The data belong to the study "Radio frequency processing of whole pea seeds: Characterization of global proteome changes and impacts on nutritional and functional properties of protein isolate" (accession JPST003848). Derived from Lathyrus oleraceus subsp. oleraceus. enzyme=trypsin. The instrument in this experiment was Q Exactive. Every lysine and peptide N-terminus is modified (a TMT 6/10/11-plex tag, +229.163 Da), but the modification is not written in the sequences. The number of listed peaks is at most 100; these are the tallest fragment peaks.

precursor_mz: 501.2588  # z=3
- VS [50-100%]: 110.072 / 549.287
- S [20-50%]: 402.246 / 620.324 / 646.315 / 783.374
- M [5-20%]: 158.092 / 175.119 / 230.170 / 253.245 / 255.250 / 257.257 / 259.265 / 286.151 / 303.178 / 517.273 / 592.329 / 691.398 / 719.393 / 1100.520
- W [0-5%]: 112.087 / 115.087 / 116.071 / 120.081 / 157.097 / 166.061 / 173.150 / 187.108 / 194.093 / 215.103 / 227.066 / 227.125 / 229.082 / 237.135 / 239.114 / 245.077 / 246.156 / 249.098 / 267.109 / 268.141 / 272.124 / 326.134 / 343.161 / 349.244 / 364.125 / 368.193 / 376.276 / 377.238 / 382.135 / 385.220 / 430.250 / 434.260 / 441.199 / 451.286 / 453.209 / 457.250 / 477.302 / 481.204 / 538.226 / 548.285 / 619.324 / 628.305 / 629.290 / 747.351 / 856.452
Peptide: FGDAVHEDVGAR
Assignment confidence: 99%
Molecular formula: C62[13C]4H101N18[15N]O21 | Theoretical neutral mass: 1500.7524 Da | Precursor mass error: +1.4 ppm | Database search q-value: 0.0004 | Neutral mass: 1500.755 Da | Residues the ladder does not order: none
Ions assigned: b3+ at 549.287, H immonium at 110.072, b4+ at 620.324, y4+ at 402.246, y6+ at 646.315, y7+ at 783.374, b5+ at 719.393, y5+ at 517.273, a5+ at 691.398, y1+ at 175.119, intact tag at 230.170, y1-NH3+ at 158.092, y3-NH3+ at 286.151, a4+ at 592.329, y3+ at 303.178, b8+ at 1100.520, b2+ at 434.260, int(HED) at 382.135, int(HE) at 267.109, int(HE-CO) at 239.114, F immonium at 120.081, y4-NH3+ at 385.220, b1+ at 377.238, y6-H2O+ at 628.305, int(HED-H2O) at 364.125, int(ED) at 245.077, int(HE-H2O) at 249.098, a1+ at 349.244, R-NH3 immonium at 112.087, int(DVG) at 272.124, b6+ at 856.452, int(VHED) at 481.204, int(DV-CO) at 187.108, y6-NH3+ at 629.290, int(DV) at 215.103, int(ED-H2O) at 227.066, y2+ at 246.156, int(VH) at 237.135, int(VG) at 157.097, int(GDAV) at 343.161